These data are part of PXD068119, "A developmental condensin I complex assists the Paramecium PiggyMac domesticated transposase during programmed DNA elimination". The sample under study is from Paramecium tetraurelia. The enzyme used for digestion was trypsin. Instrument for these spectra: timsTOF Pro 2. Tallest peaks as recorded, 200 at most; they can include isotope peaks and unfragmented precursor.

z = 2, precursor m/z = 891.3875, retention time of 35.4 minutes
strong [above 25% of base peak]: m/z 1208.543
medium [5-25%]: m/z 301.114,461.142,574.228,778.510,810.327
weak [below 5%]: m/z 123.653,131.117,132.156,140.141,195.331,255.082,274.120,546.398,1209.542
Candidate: IC(+57.02)DNAPTSLTTDDAC(+57.02)K - 60% or something else - 40%
Observed mass: 1780.760 Da
Matched peaks:
- 274.120: b2
- 301.114: int(DNA)
- 461.142: int(C(+57.02)DNA)
- 574.228: b5
- 810.327: y7
- 1208.543: y11
- 1209.542: y11 13C